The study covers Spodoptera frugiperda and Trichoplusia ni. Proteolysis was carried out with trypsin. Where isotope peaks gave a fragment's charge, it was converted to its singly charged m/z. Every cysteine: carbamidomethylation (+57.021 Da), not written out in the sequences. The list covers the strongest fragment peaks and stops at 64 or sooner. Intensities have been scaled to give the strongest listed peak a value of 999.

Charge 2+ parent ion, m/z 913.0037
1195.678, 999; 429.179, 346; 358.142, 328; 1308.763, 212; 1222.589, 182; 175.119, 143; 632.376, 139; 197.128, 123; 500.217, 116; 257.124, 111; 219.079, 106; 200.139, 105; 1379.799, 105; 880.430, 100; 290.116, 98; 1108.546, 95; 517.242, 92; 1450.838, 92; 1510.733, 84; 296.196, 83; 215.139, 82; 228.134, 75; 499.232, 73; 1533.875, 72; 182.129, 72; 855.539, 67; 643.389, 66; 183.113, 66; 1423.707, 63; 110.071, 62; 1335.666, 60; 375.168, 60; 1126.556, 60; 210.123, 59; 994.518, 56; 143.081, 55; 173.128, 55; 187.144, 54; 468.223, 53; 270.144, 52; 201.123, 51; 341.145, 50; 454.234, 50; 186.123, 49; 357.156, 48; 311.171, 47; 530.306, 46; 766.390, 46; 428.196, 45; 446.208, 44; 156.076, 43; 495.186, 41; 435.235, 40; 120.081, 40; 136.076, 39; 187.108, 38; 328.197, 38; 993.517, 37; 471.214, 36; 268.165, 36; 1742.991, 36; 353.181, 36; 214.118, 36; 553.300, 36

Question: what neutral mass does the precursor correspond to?
The expression (m/z − 1.00728) × 2 evaluates to 1823.993 Da.

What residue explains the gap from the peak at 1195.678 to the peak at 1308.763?
A difference of 113.085 is observed; it matches leucine or isoleucine (L/I), residue mass 113.084.

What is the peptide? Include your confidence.
QVM[Oxidation]AALPNELVIANVAR
How sure: 99%

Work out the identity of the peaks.
143.081 is internal AA, 175.119 is y1+, 186.123 is internal NV-CO, 200.139 is a2+, 210.123 is b2-H2O+, 214.118 is internal NV, 219.079 is internal M[Oxidation]A, 228.134 is b2+, 290.116 is internal M[Oxidation]AA, 311.171 is b3-CH4SO+, 328.197 is y3-NH3+, 341.145 is internal PNE, 357.156 is b3-H2O+, 358.142 is b3-NH3+, 375.168 is b3+, 428.196 is b4-H2O+, 429.179 is b4-NH3+, 446.208 is b4+, 499.232 is b5-H2O+, 500.217 is b5-NH3+, 517.242 is b5+, 530.306 is y5+, 553.300 is internal PNELV, 643.389 is y6+, 855.539 is y8+, 1195.678 is y11+, 1308.763 is y12+, 1379.799 is y13+, 1450.838 is y14+, 1533.875 is y15-CH4SO+

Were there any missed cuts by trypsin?
Count: 0.

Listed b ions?
b2, b3, b4 and b5.

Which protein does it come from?
Translation initiation factor eIF2B subunit beta (LOC118278376, A0A9R0E5Z4, Spodoptera frugiperda), residues 70 to 86 (shared; other genes: 1).